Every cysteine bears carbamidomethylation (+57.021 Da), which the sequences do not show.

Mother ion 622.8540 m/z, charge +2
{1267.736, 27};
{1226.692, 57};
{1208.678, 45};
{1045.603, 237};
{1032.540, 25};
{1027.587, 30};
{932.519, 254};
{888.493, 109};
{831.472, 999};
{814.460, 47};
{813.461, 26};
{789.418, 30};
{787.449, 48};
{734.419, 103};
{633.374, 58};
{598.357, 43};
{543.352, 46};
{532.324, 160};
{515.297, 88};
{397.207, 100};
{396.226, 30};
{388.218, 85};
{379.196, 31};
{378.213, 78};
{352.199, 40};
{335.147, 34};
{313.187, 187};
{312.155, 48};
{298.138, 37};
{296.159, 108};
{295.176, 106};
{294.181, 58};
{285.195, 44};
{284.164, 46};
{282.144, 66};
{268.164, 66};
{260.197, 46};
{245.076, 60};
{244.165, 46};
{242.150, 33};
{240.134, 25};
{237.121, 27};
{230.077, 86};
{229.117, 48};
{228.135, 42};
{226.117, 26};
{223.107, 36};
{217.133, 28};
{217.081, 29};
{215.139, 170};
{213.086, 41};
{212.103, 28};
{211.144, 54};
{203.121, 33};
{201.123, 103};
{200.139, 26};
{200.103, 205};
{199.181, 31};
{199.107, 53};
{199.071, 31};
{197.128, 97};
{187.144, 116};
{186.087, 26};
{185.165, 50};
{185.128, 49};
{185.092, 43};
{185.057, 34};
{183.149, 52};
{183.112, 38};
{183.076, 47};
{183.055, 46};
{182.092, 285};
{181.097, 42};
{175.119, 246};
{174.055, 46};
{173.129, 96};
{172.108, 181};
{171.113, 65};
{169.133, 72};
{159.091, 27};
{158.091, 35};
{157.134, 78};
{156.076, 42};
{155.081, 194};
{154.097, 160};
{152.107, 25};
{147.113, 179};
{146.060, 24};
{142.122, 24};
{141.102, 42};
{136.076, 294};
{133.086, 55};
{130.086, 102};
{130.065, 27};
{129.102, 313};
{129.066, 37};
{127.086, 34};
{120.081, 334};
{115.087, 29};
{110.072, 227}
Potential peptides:
  QALTPTTPLFR (high, 99%)
Elemental formula: C57H93N15O16
Calculated monoisotopic mass: 1243.6925 Da
Intensity explained: 53%
Backbone bonds with an ion: 7 of 10
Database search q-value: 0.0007
Residues whose order the peaks leave open: Q1-A2, P8-F10
Assignments:
120.081 imm(F)
157.134 internal AL-CO
158.091 y1-NH3
171.113 internal TP-CO
172.108 a2
175.119 y1
181.097 internal TP-H2O
182.092 b2-H2O
183.076 b2-NH3
183.149 internal PL-CO
185.128 internal AL
187.144 internal LT-CO
197.128 internal LT-H2O
199.107 internal TP
200.103 b2
211.144 internal PL
215.139 internal LT
285.195 a3
295.176 b3-H2O
296.159 b3-NH3
313.187 b3
396.226 b4-H2O
397.207 b4-NH3
515.297 y4-NH3
532.324 y4
633.374 y5
734.419 y6
813.461 y7-H2O
831.472 y7
932.519 y8
1027.587 y9-H2O
1045.603 y9

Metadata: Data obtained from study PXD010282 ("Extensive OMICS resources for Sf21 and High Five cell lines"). Species listed for the study: Spodoptera frugiperda and Trichoplusia ni. The sample: strain: Sf21; material: cells; extract: tryptic peptides, high pH reversed-phase prefractionated; method: MaxQuant Andromeda peak list, HCD FTMS. enzyme=trypsin. The software merged each recognised isotope cluster into one peak at charge 1.